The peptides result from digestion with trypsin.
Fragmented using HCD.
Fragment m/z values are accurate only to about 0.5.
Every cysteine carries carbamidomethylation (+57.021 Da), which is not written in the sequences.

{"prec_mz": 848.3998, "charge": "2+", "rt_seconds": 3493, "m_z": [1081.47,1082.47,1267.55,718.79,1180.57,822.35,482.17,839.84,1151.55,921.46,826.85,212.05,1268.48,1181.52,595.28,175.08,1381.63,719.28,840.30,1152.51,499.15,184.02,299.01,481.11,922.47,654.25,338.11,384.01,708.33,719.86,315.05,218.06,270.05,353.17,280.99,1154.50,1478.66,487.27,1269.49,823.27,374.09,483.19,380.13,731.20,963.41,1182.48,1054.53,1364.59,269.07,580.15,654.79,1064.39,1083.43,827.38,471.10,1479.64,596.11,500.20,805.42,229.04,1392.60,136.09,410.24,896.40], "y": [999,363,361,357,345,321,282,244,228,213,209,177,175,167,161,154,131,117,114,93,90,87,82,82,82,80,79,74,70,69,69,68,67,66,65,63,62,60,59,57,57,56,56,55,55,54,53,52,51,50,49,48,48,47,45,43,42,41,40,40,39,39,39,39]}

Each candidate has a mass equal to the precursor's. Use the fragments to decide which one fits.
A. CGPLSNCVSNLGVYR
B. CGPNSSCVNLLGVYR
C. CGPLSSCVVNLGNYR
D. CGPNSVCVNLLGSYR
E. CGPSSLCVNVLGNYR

Answer: D
Per candidate, the matched b and y ions number 8 for A, 8 for B, 8 for C, 14 for D and 6 for E.

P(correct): 0.99
Ion assignments:
1081.47 y9
1082.47 y9 13C
1267.55 y11
1180.57 y10
822.35 y7
482.17 y4
921.46 y8
1268.48 y11 13C
1181.52 y10 13C
595.28 y5
175.08 y1
1381.63 y12
840.30 parent-NH3^2+
499.15 b5-NH3
922.47 y8 13C
338.11 y2
708.33 y6
315.05 b3
218.06 b2
1478.66 y13
823.27 y7 13C
483.19 y4 13C
1364.59 y12-NH3
1064.39 y9-NH3
1479.64 y13 13C
596.11 y5 13C
500.20 b5-NH3 13C
805.42 y7-NH3
136.09 imm Y